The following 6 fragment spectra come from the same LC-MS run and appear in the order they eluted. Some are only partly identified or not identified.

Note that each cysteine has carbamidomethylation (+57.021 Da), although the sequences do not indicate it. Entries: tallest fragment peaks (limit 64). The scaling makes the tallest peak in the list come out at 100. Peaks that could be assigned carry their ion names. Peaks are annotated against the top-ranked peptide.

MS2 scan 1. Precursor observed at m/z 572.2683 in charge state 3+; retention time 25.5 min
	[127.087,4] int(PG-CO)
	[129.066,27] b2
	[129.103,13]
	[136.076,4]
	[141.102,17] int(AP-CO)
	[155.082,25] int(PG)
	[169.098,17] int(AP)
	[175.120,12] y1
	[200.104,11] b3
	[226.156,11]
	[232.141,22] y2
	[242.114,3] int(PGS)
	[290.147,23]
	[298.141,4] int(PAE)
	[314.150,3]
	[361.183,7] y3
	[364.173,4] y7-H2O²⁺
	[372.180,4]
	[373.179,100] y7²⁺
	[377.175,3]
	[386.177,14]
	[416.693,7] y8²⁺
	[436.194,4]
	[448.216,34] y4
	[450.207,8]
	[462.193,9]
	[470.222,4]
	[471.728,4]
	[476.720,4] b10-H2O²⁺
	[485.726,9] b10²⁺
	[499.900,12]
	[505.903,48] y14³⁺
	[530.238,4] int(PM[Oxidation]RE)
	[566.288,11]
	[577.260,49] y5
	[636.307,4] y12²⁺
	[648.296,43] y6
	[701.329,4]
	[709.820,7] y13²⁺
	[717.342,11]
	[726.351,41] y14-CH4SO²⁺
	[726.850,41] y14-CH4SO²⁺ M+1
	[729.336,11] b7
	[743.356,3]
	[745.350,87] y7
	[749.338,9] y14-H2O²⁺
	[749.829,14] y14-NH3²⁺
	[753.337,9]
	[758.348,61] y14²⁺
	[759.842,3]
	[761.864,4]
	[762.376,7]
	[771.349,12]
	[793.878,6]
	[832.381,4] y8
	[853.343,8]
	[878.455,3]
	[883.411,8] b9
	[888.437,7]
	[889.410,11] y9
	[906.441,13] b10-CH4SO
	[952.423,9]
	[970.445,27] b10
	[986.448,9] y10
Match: AGAPM[Oxidation]REPGSPAESEGR - 99%
Share of listed intensity explained: 79%; Species: Homo sapiens; Measured neutral mass: 1713.783 Da

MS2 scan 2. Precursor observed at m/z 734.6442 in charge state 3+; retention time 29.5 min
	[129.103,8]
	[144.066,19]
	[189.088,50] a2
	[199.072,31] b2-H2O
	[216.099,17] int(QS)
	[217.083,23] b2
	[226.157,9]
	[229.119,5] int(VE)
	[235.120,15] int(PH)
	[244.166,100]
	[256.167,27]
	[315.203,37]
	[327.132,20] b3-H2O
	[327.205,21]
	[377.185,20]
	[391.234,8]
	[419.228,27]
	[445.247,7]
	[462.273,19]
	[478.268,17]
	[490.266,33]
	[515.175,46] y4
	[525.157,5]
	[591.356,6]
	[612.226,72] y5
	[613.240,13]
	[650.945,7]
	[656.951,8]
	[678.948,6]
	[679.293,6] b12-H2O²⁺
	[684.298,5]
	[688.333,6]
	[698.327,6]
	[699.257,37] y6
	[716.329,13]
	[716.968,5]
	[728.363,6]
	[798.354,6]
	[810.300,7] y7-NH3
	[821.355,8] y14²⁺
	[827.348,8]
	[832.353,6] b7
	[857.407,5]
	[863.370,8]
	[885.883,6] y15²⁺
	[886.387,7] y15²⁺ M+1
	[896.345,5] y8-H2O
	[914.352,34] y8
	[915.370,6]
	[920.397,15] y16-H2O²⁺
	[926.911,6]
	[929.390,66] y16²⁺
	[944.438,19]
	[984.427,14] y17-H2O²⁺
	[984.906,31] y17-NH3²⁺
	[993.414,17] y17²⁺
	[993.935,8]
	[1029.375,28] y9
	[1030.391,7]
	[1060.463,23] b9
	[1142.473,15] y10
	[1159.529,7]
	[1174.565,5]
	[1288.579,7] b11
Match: DTQSEDRVELDSQSPHDED - 99%
Share of listed intensity explained: 54%; Species: Homo sapiens; Measured neutral mass: 2200.911 Da

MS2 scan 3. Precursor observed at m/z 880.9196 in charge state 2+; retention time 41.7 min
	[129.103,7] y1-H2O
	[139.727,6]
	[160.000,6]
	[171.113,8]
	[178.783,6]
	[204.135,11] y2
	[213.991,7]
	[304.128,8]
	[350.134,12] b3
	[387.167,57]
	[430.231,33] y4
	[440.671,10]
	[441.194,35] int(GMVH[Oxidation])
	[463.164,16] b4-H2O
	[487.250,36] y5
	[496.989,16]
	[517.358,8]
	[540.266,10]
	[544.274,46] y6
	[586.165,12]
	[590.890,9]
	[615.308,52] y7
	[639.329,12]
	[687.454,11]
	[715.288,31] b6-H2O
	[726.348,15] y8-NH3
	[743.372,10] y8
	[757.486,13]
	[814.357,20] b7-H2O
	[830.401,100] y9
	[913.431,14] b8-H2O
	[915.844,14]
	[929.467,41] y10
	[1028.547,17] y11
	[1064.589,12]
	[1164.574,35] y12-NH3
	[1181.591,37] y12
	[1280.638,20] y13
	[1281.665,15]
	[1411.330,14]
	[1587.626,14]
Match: EYGMVH[Oxidation]VVSQAGGPEGK - 50% / EYGM[Oxidation]VHVVSQAGGPEGK - 45%
These differ only in where the modification sits.
Species: Homo sapiens; Measured neutral mass: 1759.825 Da

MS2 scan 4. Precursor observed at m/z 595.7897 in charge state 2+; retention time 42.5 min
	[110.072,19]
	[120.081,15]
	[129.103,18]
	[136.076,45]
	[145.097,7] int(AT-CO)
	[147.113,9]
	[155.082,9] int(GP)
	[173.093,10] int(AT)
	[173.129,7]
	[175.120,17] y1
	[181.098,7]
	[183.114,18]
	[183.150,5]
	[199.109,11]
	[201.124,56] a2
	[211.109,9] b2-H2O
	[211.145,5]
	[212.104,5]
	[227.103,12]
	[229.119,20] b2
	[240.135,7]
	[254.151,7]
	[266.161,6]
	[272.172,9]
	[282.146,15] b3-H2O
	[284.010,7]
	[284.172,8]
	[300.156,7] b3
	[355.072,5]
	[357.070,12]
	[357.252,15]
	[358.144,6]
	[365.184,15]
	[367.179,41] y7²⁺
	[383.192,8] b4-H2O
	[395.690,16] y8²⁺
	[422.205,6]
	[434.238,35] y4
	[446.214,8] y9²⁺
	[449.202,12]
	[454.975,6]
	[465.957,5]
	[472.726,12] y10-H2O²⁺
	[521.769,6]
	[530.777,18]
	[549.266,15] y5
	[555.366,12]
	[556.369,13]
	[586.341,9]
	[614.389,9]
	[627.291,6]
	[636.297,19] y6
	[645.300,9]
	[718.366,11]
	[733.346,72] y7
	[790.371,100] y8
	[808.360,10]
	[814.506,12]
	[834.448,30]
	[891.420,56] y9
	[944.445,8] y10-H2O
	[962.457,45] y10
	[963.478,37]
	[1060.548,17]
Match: EVATGPSDSATR - 99%
Share of listed intensity explained: 54%; Species: Homo sapiens; Measured neutral mass: 1189.565 Da
Likely interfering peptide: GSYHSLYYSIEKPLK, charge 3, m/z 595.65; its peaks: 147.113: y1; 357.252: y3; 614.389: y5; 645.300: b6; 808.360: b7; 814.506: y7

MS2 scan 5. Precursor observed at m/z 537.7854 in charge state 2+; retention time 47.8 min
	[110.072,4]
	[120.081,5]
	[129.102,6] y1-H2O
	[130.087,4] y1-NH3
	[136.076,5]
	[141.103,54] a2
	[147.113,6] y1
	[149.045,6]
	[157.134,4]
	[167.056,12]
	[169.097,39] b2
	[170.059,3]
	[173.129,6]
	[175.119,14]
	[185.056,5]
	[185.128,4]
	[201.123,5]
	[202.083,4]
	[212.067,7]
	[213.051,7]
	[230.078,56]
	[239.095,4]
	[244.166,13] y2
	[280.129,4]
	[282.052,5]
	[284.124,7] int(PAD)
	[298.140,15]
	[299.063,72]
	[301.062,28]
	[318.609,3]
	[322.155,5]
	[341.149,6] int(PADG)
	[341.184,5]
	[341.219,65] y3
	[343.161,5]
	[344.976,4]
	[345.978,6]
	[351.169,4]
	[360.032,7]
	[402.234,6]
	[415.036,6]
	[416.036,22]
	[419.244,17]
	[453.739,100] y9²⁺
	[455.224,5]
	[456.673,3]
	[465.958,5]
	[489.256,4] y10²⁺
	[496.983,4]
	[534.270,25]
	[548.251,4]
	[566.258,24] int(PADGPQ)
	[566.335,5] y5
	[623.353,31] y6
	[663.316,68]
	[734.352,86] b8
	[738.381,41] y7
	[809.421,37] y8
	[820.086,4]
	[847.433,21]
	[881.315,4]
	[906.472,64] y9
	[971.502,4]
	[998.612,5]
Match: PAPADGPQPPK - 99%
Share of listed intensity explained: 53%; Species: Homo sapiens; Measured neutral mass: 1073.556 Da

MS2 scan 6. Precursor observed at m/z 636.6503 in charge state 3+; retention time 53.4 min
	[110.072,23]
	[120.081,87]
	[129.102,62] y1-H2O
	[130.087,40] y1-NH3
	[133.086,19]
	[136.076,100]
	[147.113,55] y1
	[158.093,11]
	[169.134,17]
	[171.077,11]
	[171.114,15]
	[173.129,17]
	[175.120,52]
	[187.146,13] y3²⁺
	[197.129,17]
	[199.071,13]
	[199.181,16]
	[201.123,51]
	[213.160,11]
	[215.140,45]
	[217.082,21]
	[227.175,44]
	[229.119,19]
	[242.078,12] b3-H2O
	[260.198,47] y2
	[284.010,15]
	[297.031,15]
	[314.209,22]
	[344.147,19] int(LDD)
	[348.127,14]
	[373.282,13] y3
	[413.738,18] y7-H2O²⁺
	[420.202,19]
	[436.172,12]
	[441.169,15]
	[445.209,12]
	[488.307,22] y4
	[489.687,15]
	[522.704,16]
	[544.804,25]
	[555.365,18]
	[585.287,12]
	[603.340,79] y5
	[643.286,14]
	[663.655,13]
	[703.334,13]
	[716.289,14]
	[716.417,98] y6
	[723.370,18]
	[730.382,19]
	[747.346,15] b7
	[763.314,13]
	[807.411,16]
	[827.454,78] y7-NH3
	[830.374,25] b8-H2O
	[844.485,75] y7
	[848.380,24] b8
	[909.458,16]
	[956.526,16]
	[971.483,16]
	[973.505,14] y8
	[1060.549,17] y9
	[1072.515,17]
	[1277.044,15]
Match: GSDLKDMTSEQLDDILK - 99%
Share of listed intensity explained: 42%; Species: Homo sapiens; Measured neutral mass: 1906.929 Da

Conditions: Sample from Homo sapiens. The spectra were recorded with HCD fragmentation.